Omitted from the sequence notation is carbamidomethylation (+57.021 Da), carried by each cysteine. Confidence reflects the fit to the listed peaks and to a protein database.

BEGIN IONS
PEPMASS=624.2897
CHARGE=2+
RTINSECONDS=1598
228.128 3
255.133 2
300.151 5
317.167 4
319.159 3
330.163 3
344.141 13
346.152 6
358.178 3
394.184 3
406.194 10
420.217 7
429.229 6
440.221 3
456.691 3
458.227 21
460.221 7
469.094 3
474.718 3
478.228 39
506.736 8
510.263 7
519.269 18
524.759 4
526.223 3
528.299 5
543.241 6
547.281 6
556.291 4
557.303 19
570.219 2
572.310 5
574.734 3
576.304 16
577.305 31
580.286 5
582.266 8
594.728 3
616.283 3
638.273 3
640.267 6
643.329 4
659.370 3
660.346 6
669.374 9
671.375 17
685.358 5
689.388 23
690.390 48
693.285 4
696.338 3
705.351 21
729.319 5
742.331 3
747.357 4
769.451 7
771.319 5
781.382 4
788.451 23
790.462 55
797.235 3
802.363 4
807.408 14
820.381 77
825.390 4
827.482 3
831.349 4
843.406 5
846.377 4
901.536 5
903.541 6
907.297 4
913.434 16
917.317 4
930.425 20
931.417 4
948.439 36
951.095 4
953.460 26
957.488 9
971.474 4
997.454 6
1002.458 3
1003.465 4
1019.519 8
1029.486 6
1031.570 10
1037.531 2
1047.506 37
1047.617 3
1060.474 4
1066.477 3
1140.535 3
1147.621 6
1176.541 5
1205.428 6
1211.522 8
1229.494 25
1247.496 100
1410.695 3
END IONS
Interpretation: AEVQDWLSN(+0.98)GK
Confidence in the match: 0.95
Not ruled out: none in contention
Mods: deamidation on N9
Monoisotopic mass: 1246.5830 Da
Mass error: -14.5 ppm
Intensity explained: 25%
From protein: DSBA-like thioredoxin domain-containing protein (PDIGIT_LOCUS8097, A0A9W4UHC4)
Taxon: Periconia digitata
Observed mass: 1246.565 Da
Annotated peaks: y7 820.381, y9 1047.506, y8 948.439, y6 705.351, y8-H2O 930.425, y5 519.269, y4 406.194, b5 543.241, y9-H2O 1029.486, b6 729.319, y10 1176.541, b3 300.151, y7-H2O 802.363, b7-NH3 825.390, y8-NH3 931.417, y3 319.159, y8^2 474.718, b5-NH3 526.223

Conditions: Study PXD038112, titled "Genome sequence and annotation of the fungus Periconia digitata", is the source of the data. Sample species: Periconia digitata. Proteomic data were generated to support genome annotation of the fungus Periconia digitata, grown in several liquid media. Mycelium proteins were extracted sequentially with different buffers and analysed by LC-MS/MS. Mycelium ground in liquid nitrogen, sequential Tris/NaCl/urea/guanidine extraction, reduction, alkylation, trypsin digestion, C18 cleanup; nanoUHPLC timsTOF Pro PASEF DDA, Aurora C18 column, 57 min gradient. The sample: strain: Y3 (CNCM I-4278); material: mycelium. The digestion used trypsin. Mass spectrometer: timsTOF Pro.